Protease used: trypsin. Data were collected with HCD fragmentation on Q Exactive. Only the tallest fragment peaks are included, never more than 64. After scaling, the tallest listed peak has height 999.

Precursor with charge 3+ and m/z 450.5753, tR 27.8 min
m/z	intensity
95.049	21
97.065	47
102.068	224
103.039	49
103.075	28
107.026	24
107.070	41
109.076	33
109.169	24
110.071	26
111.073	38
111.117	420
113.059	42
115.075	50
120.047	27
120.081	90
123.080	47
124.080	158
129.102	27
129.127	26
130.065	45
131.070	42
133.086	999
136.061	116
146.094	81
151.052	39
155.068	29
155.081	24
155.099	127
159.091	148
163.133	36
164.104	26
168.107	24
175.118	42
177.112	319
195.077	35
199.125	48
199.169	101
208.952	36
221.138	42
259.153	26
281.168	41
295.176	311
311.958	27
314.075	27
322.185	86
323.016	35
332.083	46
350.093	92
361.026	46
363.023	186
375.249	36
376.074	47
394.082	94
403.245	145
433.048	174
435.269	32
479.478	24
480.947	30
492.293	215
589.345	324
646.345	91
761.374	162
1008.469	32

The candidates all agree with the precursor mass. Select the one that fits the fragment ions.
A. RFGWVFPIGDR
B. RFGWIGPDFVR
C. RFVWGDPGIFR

Result: C, RFVWGDPGIFR.

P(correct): 0.99
Peak identities:
| m/z | ion |
|---|---|
| 120.081 | imm. F |
| 159.091 | imm. W |
| 175.118 | y1 |
| 295.176 | y5^2 |
| 322.185 | y2 |
| 375.249 | a3 |
| 403.245 | b3 |
| 435.269 | y3 |
| 492.293 | y4 |
| 589.345 | y5 |
| 646.345 | b5 |
| 761.374 | b6 |